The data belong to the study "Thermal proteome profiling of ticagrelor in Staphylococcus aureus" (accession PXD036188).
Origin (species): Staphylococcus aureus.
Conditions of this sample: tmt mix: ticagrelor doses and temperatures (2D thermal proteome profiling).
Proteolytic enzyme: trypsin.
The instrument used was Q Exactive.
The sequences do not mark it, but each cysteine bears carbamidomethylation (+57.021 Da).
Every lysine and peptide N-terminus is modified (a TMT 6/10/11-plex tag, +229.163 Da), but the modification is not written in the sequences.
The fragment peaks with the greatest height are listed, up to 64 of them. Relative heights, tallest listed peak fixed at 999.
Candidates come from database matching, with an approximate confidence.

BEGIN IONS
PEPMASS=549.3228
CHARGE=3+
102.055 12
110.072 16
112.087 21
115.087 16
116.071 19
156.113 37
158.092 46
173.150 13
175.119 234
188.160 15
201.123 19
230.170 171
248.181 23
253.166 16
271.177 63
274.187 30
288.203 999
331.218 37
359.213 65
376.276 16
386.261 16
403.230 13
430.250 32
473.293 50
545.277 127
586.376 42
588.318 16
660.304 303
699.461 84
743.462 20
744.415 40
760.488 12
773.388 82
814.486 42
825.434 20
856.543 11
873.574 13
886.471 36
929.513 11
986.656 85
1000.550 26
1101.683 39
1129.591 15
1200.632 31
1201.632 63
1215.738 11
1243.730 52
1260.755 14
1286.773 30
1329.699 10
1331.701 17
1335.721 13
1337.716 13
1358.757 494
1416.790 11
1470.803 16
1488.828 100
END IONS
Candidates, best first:
1) EADDIIKDLR: 99%
Mods: only the fixed ones
Formula: C66[13C]8H126N16[15N]2O23
Intensity explained: 81%
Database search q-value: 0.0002
Annotation: immonium E (102.055), immonium R-NH3 (112.087), y1-NH3 (158.092), y1 (175.119), tag ion (230.170), y2-NH3 (271.177), y2 (288.203), a1 (331.218), b1 (359.213), y3 (403.230), b2 (430.250), internal KD (473.293), b3 (545.277), internal IKD (586.376), b4 (660.304), internal DIIK (699.461), y4-NH3 (743.462), y4 (760.488), b5 (773.388), y5-NH3 (856.543), y5 (873.574), b6 (886.471), y6 (986.656), y7 (1101.683), a7 (1215.738), b7 (1243.730), b8 (1358.757)